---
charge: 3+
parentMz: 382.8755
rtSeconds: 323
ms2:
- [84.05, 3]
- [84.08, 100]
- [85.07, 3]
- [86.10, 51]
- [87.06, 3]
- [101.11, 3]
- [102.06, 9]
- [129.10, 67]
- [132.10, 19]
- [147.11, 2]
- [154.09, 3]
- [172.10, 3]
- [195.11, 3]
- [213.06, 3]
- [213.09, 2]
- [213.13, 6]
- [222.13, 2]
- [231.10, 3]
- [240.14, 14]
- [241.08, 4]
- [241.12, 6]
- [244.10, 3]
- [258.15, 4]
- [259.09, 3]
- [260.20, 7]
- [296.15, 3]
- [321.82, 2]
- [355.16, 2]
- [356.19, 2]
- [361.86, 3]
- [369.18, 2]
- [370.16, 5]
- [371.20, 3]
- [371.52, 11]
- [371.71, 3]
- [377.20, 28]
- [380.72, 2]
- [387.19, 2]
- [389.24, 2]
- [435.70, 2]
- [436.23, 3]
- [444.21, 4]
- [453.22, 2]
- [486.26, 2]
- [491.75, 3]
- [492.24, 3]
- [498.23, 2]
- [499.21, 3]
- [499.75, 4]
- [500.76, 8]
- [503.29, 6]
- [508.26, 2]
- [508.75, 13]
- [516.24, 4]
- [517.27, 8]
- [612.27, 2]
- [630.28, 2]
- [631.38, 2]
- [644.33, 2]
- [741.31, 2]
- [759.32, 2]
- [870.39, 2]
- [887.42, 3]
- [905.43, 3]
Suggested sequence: KEEEKNEKL, high, 99%
PTMs: none
Formula: C48H83N13O19
Backbone bonds with an ion: 7 of 8
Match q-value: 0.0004
Precursor neutral mass: 1145.605 Da
Stretches of unproven order: K1-E2
Fragment assignments:
- y1, 132.10
- y2, 260.20
- y3, 389.24
- y4, 503.29
- y5, 631.38
- y6^2, 380.72
- b2, 258.15
- b3, 387.19
- b4, 516.24
- b5, 644.33
- b7, 887.42
- b7^2, 444.21
- b8^2, 508.26
- y4-NH3, 486.26
- y6-H2O^2, 371.71
- y7-H2O^2, 436.23
- y8-H2O^2, 500.76
- b2-H2O, 240.14
- b2-NH3, 241.12
- b3-H2O, 369.18
- b3-NH3, 370.16
- b4-H2O, 498.23
- b4-NH3, 499.21
- b7-NH3, 870.39
- b7-NH3^2, 435.70
- b8-NH3^2, 499.75
- a1, 101.11
- precursor-NH3^3, 377.20
- int EE-CO, 231.10
- int EE-H2O, 241.08
- int NE, 244.10
- int EE, 259.09
- Imm-E-H2O, 84.05
- Imm-K-NH3, 84.08
- Imm-L/I, 86.10
- Imm-N, 87.06
- Imm-E, 102.06

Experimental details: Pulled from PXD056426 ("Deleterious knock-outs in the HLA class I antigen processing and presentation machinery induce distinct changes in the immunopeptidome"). Sample species: Homo sapiens. Sample details: strain: HAP1; material: cultured cells; extract: HLA class I immunopeptides (W6/32 immunoprecipitation). Protease treatment was omitted before the peptides were measured. The instrument in this experiment was Q Exactive HF; ions were fragmented by HCD.